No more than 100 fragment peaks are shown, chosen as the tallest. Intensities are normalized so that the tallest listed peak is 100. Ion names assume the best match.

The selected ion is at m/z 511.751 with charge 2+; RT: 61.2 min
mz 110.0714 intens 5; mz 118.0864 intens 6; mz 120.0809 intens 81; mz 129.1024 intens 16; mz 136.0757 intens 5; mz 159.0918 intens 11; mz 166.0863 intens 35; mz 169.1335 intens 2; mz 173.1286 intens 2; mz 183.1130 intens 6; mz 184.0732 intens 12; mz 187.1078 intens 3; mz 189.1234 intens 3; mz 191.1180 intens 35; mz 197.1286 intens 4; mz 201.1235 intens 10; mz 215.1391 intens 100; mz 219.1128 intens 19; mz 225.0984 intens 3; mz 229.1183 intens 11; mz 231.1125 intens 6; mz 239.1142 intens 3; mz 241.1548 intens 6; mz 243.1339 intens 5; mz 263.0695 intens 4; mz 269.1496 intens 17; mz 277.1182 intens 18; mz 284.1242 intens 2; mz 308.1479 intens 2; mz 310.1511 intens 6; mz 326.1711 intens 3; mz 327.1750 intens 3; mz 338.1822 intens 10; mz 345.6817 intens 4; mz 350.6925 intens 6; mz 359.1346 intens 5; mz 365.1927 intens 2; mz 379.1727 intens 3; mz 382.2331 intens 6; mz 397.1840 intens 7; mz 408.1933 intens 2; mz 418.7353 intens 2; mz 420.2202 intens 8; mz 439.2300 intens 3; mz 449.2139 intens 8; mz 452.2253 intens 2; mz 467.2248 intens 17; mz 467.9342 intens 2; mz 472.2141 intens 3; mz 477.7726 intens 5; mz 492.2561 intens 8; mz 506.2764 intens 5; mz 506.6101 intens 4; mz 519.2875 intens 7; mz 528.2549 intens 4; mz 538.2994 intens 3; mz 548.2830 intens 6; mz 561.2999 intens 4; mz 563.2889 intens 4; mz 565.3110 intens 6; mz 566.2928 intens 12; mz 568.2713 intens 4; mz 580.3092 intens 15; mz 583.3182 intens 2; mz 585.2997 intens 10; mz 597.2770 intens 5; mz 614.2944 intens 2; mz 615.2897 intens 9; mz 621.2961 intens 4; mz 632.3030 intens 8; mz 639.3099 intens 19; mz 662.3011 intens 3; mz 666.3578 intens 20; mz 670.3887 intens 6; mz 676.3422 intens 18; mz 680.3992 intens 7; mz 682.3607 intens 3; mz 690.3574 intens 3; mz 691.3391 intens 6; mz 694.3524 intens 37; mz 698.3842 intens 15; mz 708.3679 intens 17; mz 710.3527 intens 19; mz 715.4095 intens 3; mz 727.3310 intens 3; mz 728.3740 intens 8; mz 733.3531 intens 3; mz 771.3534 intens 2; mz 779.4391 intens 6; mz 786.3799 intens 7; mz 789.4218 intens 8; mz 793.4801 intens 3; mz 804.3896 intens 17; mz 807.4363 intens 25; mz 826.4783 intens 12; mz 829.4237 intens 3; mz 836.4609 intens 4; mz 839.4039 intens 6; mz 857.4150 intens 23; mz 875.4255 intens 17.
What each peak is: 166.0863 (y_1 +F), 632.3030 (y_5), 733.3531 (y_6 +T), 804.3896 (y_7 +A), 875.4255 (y_8 +A), 219.1128 (b_2 +FA), 528.2549 (b_5 +ATH), 615.2897 (b_6 +S), 308.1479 (b_6²⁺), 728.3740 (b_7 +L), 857.4150 (b_8 +E), 277.1182 (y_2-H2O), 614.2944 (y_5-H2O), 786.3799 (y_7-H2O), 597.2770 (b_6-H2O), 839.4039 (b_8-H2O), 191.1180 (a_2), 829.4237 (a_8), 310.1511 (ATH internal), 338.1822 (HSL internal), 397.1840 (ATHS internal), 439.2300 (THSL internal), 467.2248 (HSLE internal), 110.0714 (imm H), 120.0809 (imm F)
Peptide call: FAATHSLEF
Reliability: 99%
Mods: none; Backbone bonds with an ion: 8 of 8; Precursor neutral mass: 1021.487 Da

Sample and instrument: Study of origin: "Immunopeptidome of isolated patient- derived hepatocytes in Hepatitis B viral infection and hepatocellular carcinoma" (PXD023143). Sample: Homo sapiens. The sample: extract: HLA-I bound peptides (immunoprecipitation). Digestion: none; peptides measured without protease treatment. The mass spectrometer used was Orbitrap Fusion Lumos, with HCD as the fragmentation method.